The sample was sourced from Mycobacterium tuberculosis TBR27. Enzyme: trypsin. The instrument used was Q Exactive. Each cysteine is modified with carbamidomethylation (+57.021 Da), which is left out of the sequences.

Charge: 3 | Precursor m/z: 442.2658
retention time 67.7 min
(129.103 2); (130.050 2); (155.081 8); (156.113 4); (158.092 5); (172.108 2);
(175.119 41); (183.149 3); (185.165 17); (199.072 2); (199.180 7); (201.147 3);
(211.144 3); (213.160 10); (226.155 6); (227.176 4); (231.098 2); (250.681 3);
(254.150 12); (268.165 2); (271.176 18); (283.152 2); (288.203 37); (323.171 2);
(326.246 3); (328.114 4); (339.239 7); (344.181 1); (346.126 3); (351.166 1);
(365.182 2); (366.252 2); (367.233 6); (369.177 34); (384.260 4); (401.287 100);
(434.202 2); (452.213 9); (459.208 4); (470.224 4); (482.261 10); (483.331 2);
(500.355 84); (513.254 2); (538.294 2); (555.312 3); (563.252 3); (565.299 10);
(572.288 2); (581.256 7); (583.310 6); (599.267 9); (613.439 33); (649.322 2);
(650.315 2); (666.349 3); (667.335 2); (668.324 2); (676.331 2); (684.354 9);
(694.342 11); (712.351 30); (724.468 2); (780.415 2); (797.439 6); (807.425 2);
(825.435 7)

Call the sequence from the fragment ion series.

The neutral mass of the precursor (m/z 442.2658, 3+) is 1323.776 Da.

In the y series, reading runs from the C-terminus and begins at water plus a proton (19.018):
y1 175.119: +156.101 = R
y2 288.203: +113.084 = L/I
y3 401.287: +113.084 = L/I
y4 500.355: +99.068 = V
y5 613.439: +113.084 = L/I
Step from the final y ion to the whole peptide (MH+): 711.34 = a gap that this step does not resolve

From the N-terminus, the b series, with one proton (1.007) as its origin:
b2 211.144: +210.137 = possibly L/I + P (order not shown)
b3 268.165: +57.021 = G
b4 367.233: +99.068 = V
b5 482.261: +115.028 = D
b6 583.310: +101.049 = T
b7 712.351: +129.041 = E
b8 825.435: +113.084 = L/I

These steps get as far as [gap 210.137]GVDTELVLLR, leaving the gaps open. Each L may be isoleucine.

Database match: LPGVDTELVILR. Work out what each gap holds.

LP accounts for the 210.137 gap (calc. 210.137).
Total: 1323.776 Da calculated, 1323.776 Da from the precursor.

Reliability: secure
Explained peaks:
y1: 175.119
y2: 288.203
y3: 401.287
y3++: 201.147
y4: 500.355
y4++: 250.681
y5: 613.439
b2: 211.144
b3: 268.165
b4: 367.233
b5: 482.261
b6: 583.310
b7: 712.351
b8: 825.435
y1-NH3: 158.092
y2-NH3: 271.176
y3-NH3: 384.260
y4-NH3: 483.331
y6-H2O: 724.468
b6-H2O: 565.299
b7-H2O: 694.342
b8-H2O: 807.425
a2: 183.149
a4: 339.239
a6: 555.312
a7: 684.354
a8: 797.439
int. PG: 155.081
int. LV-CO: 185.165
int. IL-CO: 199.180
int. LV: 213.160
int. IL: 227.176
int. TE: 231.098
int. PGV: 254.150
int. LVI: 326.246
int. DTE-H2O: 328.114
int. TEL: 344.181
int. DTE: 346.126
int. PGVD: 369.177
int. DTEL: 459.208
int. PGVDT: 470.224
int. PGVDTE: 599.267